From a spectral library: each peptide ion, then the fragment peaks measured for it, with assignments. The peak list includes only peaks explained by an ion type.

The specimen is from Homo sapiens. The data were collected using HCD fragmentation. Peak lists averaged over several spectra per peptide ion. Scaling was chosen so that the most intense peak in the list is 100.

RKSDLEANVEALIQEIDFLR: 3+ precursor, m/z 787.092
#1 101.071[12] = immonium Q
#2 102.056[23] = immonium E
#3 120.082[41] = immonium F
#4 175.120[56] = y1
#5 186.088[12] = int(AN)
#6 201.125[24] = int(DL-CO)
#7 229.120[24] = int(DL)
#8 242.152[15] = int(IQ)
#9 243.133[18] = int(LE)
#10 288.204[25] = y2
#11 435.273[46] = y3
#12 449.227[15] = b8-NH3²⁺
#13 457.739[19] = b8²⁺
#14 487.262[16] = b4
#15 498.761[14] = b9-NH3²⁺
#16 507.274[25] = b9²⁺
#17 550.300[32] = y4
#18 571.795[30] = b10²⁺
#19 598.802[12] = b11-NH3²⁺
#20 607.315[44] = b11²⁺
#21 607.816[56] = b11²⁺ M+1
#22 663.385[35] = y5
#23 663.857[15] = b12²⁺
#24 729.390[18] = b6
#25 792.428[57] = y6
#26 800.429[20] = b7
#27 903.465[36] = y7-NH3
#28 914.474[28] = b8
#29 920.487[100] = y7
#30 1015.559[15] = y8-H2O
#31 1033.572[74] = y8
#32 1146.657[24] = y9
#33 1213.624[12] = b11
#34 1214.624[13] = b11 M+1
#35 1217.692[17] = y10
#36 1326.704[11] = b12
#37 1327.708[11] = b12 M+1
Probability correct: 0.99